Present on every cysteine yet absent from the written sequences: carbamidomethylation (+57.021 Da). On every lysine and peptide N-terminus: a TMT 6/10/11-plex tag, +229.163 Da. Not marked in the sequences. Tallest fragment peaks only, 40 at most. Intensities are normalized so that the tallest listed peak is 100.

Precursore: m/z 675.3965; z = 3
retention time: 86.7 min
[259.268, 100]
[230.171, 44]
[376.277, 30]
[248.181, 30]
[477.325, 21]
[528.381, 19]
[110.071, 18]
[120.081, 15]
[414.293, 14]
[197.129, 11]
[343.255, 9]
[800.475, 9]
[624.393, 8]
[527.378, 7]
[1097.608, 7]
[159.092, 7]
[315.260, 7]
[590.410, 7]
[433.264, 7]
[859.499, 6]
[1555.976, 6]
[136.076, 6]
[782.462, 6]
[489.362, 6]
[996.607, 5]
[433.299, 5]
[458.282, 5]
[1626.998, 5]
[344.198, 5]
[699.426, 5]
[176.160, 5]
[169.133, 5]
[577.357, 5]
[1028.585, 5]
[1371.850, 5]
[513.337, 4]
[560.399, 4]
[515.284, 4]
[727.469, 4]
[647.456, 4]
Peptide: IDIAGTVES[-18.0106]ISHITK (55%); alternatively IDIAGTVESIS[-18.0106]HITK (30%)
From protein: Uncharacterized zinc protease YmfH (ymfH, O31766)
Labelled peaks (top candidate):
110.071,imm. H
230.171,intact tag
315.260,a1
343.255,b1
376.277,y1
458.282,b2
477.325,y2
590.410,y3
624.393,b4-H2O
699.426,b5
727.469,y4
782.462,b6-H2O
800.475,b6
996.607,y7
1028.585,b8
1097.608,b9

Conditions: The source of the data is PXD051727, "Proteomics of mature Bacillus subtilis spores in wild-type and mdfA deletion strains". The sample was taken from Bacillus subtilis PY79. Sample conditions: strain: PY79; material: mature spores; extract: high pH reversed-phase peptide fraction; fraction: 7. enzyme=trypsin. Data were collected on Orbitrap Fusion.